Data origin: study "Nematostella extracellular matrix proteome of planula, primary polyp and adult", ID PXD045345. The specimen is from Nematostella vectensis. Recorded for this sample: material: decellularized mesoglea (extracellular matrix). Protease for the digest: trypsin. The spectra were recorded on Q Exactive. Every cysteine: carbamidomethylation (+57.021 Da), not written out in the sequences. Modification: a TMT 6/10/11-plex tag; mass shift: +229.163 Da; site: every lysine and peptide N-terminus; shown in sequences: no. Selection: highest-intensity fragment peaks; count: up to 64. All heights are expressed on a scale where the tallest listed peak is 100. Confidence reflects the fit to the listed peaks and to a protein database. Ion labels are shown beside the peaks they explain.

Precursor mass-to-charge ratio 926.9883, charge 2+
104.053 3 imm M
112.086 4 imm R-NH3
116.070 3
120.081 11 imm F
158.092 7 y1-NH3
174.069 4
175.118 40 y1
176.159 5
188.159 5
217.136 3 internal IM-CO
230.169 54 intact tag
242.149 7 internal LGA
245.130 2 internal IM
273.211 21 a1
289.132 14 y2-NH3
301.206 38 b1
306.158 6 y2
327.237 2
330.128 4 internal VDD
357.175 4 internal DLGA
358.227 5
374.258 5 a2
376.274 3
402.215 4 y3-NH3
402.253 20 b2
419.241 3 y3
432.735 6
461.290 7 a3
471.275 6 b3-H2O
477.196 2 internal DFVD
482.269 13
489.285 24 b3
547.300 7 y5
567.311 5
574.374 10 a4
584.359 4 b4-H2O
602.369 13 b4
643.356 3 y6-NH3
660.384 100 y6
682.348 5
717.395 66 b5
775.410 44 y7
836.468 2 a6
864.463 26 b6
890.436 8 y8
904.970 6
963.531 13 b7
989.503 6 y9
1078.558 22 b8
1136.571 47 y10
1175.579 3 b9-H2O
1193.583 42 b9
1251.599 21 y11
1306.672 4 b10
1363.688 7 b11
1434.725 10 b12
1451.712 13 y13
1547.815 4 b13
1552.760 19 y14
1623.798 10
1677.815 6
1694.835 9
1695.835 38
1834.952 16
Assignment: ATSIDFVDDLGAIMR
Posterior probability: 99%
Other contenders: none in contention
Modifications: only the fixed ones
Error: +0.9 ppm
Explained intensity: 85%
Bond coverage: 14 of 14